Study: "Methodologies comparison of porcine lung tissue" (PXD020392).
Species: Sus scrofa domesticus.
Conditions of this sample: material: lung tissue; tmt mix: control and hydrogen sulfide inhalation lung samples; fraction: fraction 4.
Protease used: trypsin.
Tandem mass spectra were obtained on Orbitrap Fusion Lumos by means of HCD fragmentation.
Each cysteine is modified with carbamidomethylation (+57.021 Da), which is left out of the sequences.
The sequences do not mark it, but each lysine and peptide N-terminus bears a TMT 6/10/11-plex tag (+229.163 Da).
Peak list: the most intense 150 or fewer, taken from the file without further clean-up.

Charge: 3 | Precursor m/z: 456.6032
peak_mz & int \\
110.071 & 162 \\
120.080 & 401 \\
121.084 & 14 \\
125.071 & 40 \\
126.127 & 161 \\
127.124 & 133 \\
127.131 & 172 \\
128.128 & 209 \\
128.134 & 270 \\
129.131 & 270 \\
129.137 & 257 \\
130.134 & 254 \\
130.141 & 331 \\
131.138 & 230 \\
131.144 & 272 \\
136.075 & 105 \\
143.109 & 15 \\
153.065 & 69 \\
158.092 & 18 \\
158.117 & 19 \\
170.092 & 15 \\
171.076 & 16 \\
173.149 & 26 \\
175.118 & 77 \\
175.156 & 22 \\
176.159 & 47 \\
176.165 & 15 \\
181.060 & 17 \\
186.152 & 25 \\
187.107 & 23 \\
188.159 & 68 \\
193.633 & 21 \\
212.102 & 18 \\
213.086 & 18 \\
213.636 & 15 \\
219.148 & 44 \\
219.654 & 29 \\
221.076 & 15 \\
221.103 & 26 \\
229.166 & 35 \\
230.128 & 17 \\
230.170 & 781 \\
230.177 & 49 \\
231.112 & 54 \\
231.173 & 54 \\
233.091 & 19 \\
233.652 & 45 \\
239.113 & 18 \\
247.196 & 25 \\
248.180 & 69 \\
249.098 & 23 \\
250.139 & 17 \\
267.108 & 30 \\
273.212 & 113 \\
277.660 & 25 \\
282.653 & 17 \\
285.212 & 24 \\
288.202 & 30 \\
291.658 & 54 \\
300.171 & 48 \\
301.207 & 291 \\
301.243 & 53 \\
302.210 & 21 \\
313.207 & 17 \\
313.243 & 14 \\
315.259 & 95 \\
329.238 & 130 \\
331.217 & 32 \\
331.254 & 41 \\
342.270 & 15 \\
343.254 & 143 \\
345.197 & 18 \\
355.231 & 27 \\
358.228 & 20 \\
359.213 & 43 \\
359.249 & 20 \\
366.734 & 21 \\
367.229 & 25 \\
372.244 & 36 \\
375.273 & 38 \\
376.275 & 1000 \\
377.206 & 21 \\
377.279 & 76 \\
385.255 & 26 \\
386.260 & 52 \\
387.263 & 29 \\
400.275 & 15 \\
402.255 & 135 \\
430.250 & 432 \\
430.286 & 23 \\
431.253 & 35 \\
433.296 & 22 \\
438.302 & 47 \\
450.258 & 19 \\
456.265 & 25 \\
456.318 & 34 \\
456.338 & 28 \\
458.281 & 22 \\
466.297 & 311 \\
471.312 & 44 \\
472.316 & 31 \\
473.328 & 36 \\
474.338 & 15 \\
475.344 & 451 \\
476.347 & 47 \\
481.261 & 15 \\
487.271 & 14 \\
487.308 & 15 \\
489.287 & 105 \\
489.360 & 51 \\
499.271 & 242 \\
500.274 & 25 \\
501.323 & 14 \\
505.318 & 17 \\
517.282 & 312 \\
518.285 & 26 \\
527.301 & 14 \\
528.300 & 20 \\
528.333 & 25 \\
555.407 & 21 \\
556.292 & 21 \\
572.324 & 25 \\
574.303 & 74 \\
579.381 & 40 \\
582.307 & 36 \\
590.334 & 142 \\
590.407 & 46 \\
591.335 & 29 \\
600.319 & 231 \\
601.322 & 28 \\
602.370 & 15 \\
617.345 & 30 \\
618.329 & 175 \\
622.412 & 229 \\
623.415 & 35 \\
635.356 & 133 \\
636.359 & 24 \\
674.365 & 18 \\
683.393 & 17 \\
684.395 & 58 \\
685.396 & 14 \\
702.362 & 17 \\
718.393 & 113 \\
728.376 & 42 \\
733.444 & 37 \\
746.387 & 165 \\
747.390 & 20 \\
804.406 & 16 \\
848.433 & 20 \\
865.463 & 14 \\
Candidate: AESTQFVK, probability 99%
Precursor mass error: +1.1 ppm
Matched intensity: 69%
Backbone bonds with an ion: 7 of 7
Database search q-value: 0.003
From protein: Heme oxygenase 1 (HMOX2, A0A8D0R7G6)
Protein's organism: Sus scrofa
Neutral mass: 1366.788 Da
Order not shown by the fragments: none
Ion assignments:
376.275	y1
475.344	y2
622.412	y3
301.207	b1
430.250	b2
517.282	b3
618.329	b4
746.387	b5
359.249	y1-NH3
733.444	y4-NH3
367.229	y4-NH3 2+
499.271	b3-H2O
600.319	b4-H2O
728.376	b5-H2O
273.212	a1
402.255	a2
489.287	a3
590.334	a4
718.393	a5
684.395	precursor 2+
120.080	imm F
230.170	intact tag
126.127	reporter ion
127.124	reporter ion
127.131	reporter ion
128.128	reporter ion
128.134	reporter ion
129.131	reporter ion
129.137	reporter ion
130.134	reporter ion
130.141	reporter ion
131.138	reporter ion
131.144	reporter ion
121.084	imm F 13C
231.173	intact tag 13C
302.210	b1 13C
377.279	y1 13C
431.253	b2 13C
476.347	y2 13C
500.274	b3-H2O 13C
518.285	b3 13C
591.335	a4 13C
601.322	b4-H2O 13C
623.415	y3 13C
747.390	b5 13C